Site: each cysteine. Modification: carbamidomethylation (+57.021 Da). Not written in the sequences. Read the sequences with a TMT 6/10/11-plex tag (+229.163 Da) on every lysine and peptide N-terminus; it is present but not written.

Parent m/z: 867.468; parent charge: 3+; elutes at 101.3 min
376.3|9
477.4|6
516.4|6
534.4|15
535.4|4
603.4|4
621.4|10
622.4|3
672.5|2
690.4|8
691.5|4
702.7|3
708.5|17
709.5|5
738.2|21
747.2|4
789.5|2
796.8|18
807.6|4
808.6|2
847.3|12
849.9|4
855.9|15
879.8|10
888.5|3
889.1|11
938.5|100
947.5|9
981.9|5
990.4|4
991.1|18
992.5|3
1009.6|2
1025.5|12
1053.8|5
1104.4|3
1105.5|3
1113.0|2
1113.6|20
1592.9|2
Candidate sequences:
* SM[Oxidation]VSENVIQSTAVTTVSSGTK (90%)
Mods: oxidation on M2 | Elemental formula: C103[13C]8H192N26[15N]2O40S | Calculated mass: 2599.3780 Da | Explained intensity: 74% | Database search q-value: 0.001 | Protein match: Aminoacyl tRNA synthase complex-interacting multifunctional protein 1 (AIMP1, Q12904) | Position in protein: 90-110
What each peak is: 376.3 [y1] | 477.4 [y2] | 516.4 [y3-H2O] | 534.4 [y3] | 603.4 [y4-H2O] | 621.4 [y4] | 690.4 [y5-H2O] | 708.5 [y5] | 709.5 [y5 isotope] | 738.2 [b12-H2O 2+] | 747.2 [b12 2+] | 789.5 [y6-H2O] | 796.8 [b13 2+ or y14-NH3 2+] | 807.6 [y6] | 808.6 [y6 isotope] | 847.3 [b14 2+] | 888.5 [b15-H2O 2+] | 938.5 [b16-H2O 2+] | 947.5 [b16 2+] | 990.4 [b17 2+] | 992.5 [b7] | 1009.6 [y8] | 1025.5 [b18-H2O 2+ or b18-NH3 2+] | 1053.8 [b19-H2O 2+] | 1105.5 [b8] | 1113.0 [b20 2+]

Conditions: Sample species: Homo sapiens. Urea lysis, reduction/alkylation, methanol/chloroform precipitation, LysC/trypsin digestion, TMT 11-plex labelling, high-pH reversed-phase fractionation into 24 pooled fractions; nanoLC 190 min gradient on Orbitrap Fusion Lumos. Sample details: run type: fraction series; strain: Jurkat; material: cells; health: T-cell acute lymphoblastic leukemia cell line; time: 4 hours; tmt channels: vehicle (DMSO) x3, ALV1 1 µM, ALV2 1 µM; fraction: 9. Peptides were produced with trypsin as the protease. The instrument was Orbitrap Fusion Lumos, and the fragmentation method was CID. Fragment masses are of low resolution, good to about 0.5 m/z.